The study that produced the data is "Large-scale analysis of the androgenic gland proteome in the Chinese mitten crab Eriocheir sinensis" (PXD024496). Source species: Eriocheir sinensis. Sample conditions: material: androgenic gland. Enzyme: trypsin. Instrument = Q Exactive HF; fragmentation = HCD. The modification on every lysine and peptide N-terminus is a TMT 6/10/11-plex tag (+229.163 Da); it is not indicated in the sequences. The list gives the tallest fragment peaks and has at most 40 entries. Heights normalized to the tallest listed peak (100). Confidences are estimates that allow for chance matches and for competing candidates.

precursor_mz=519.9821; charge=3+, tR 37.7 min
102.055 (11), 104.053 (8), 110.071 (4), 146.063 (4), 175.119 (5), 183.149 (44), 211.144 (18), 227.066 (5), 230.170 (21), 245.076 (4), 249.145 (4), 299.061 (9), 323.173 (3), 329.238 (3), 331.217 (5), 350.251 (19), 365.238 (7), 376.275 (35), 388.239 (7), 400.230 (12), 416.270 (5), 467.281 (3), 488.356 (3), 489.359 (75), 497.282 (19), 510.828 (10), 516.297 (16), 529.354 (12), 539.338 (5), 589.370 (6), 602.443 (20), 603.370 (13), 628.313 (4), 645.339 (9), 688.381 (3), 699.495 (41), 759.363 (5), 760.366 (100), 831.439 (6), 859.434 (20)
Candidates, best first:
1. TGQEDVPILK	90%
Chemical formula: C64[13C]8H122N14[15N]2O21 | Calculated mass: 1556.9180 Da | Intensity explained: 76% | Order taken from the database: none
Annotated peaks: 102.055: Imm-E; 183.149: internal PI-CO; 211.144: internal PI; 227.066: internal ED-H2O; 230.170: tag ion; 245.076: internal ED; 331.217: b1; 350.251: y4++; 376.275: y1; 388.239: b2; 489.359: y2; 516.297: b3; 602.443: y3; 628.313: b4-NH3; 645.339: b4; 699.495: y4; 760.366: b5; 831.439: a6; 859.434: b6